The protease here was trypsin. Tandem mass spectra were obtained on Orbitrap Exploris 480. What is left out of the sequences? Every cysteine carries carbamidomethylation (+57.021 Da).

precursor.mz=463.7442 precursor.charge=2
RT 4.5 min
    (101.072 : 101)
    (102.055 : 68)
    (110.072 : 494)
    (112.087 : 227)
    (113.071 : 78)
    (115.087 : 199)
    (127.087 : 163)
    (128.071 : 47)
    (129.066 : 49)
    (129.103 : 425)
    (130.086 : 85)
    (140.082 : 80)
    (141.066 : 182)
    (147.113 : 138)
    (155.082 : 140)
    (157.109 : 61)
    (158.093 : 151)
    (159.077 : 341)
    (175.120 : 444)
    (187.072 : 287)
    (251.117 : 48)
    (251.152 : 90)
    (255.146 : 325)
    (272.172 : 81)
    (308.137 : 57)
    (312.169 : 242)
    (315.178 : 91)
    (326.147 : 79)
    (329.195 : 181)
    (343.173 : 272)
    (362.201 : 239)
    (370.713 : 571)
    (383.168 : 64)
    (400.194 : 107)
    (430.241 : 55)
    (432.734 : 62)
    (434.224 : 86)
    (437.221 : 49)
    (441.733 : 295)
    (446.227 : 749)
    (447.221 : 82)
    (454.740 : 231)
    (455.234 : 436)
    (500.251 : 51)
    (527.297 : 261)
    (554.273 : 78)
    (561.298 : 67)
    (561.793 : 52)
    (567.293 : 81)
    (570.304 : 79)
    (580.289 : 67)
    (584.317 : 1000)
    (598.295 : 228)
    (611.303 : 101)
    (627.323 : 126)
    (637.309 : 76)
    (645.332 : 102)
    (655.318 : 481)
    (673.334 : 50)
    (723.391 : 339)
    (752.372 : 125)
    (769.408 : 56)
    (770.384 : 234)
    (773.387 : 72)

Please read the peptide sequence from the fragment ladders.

The precursor's neutral mass is 925.474 Da, given m/z 463.7442 and charge 2+.

y series from the C-terminal end, starting value H2O + H+ (19.018):
y1 175.120: +156.102 = R
y2 272.172: +97.052 = P
y3 329.195: +57.023 = G
y4 430.241: +101.046 = T
y5 527.297: +97.056 = P
y6 584.317: +57.020 = G
MH+ - last y ion: 342.16 = possibly R + W

From the N-terminus, the b series, with one proton (1.007) as its origin:
b? 187.072: +186.065 = possibly W, or A + D, or E + G
b? 343.173: +156.101 = R
b? 400.194: +57.021 = G
b? 598.295: +198.101 = possibly P + T
b? 655.318: +57.023 = G
b? 752.372: +97.054 = P
Last b ion to whole peptide (MH+, less water): 156.10 = R

Result: [gap 186.065]RGPTGPR, incomplete where a mass is shown.

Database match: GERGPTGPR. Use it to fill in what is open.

186.065 Da is GE, whose residues add up to 186.064.
The whole peptide comes to 925.473 Da, against 925.474 measured.

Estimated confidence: very strong, 99%
Peak identities:
* 102.055 = imm E
* 112.087 = imm R-17
* 127.087 = int GP-28
* 155.082 = int GP
* 157.109 = y1-18
* 158.093 = y1-17
* 159.077 = a2
* 175.120 = y1
* 187.072 = b2
* 255.146 = y2-17
* 272.172 = y2
* 312.169 = y3-17
* 315.178 = a3
* 326.147 = b3-17
* 329.195 = y3
* 343.173 = b3
* 362.201 = y7-17^2+
* 370.713 = y7^2+
* 383.168 = b4-17
* 400.194 = b4
* 430.241 = y4
* 454.740 = precursor-18^2+
* 455.234 = precursor-17^2+
* 527.297 = y5
* 567.293 = y6-17
* 570.304 = a6
* 580.289 = b6-18
* 584.317 = y6
* 598.295 = b6
* 627.323 = a7
* 637.309 = b7-18
* 655.318 = b7
* 723.391 = y7-17
* 752.372 = b8